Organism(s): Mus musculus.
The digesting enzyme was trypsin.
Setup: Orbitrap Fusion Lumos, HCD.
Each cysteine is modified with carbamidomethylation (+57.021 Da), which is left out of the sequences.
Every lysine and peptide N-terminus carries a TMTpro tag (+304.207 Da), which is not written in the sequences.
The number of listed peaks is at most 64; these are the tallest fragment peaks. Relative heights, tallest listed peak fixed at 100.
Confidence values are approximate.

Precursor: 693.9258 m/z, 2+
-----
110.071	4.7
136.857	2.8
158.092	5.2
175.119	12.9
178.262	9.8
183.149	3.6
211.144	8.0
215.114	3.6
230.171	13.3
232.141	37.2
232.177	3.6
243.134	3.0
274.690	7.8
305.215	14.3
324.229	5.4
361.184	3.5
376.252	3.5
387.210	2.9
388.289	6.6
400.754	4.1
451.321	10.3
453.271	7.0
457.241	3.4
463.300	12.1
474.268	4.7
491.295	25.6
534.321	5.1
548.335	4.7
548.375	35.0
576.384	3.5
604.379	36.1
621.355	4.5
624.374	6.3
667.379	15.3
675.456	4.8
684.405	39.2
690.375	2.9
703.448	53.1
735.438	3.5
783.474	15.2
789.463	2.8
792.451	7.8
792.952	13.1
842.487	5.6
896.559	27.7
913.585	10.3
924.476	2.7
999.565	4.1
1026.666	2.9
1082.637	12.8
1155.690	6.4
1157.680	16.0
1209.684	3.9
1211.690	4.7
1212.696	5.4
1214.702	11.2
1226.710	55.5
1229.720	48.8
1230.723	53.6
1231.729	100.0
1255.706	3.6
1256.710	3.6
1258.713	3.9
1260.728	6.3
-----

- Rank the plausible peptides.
  1. WLVPLLEGR (confidence 0.99)

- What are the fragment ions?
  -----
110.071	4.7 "unassigned"
136.857	2.8 "unassigned"
158.092	5.2 "y1-NH3+"
175.119	12.9 "y1+"
178.262	9.8 "unassigned"
183.149	3.6 "unassigned"
211.144	8.0 "unassigned"
215.114	3.6 "y2-NH3+"
230.171	13.3 "unassigned"
232.141	37.2 "y2+"
232.177	3.6 "unassigned"
243.134	3.0 "unassigned"
274.690	7.8 "unassigned"
305.215	14.3 "intact tag"
324.229	5.4 "int(PLL)"
361.184	3.5 "y3+"
376.252	3.5 "unassigned"
387.210	2.9 "unassigned"
388.289	6.6 "unassigned"
400.754	4.1 "unassigned"
451.321	10.3 "unassigned"
453.271	7.0 "int(PLLE)"
457.241	3.4 "y4-NH3+"
463.300	12.1 "a1+"
474.268	4.7 "y4+"
491.295	25.6 "b1+"
534.321	5.1 "unassigned"
548.335	4.7 "unassigned"
548.375	35.0 "unassigned"
576.384	3.5 "a2+"
604.379	36.1 "b2+"
621.355	4.5 "unassigned"
624.374	6.3 "unassigned"
667.379	15.3 "y6-NH3+"
675.456	4.8 "a3+"
684.405	39.2 "y6+"
690.375	2.9 "unassigned"
703.448	53.1 "b3+"
735.438	3.5 "unassigned"
783.474	15.2 "y7+"
789.463	2.8 "unassigned"
792.451	7.8 "unassigned"
792.952	13.1 "unassigned"
842.487	5.6 "unassigned"
896.559	27.7 "y8+"
913.585	10.3 "b5+"
924.476	2.7 "unassigned"
999.565	4.1 "unassigned"
1026.666	2.9 "b6+"
1082.637	12.8 "unassigned"
1155.690	6.4 "unassigned"
1157.680	16.0 "unassigned"
1209.684	3.9 "unassigned"
1211.690	4.7 "unassigned"
1212.696	5.4 "unassigned"
1214.702	11.2 "unassigned"
1226.710	55.5 "unassigned"
1229.720	48.8 "unassigned"
1230.723	53.6 "unassigned"
1231.729	100.0 "unassigned"
1255.706	3.6 "unassigned"
1256.710	3.6 "unassigned"
1258.713	3.9 "unassigned"
1260.728	6.3 "unassigned"
-----

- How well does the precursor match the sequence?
  The theoretical value, m/z 693.9251, yields a relative error of +1.1 ppm.

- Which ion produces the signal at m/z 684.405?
  It is y6+ at m/z 684.405: the last 6 residues (PLLEGR), charge 1+.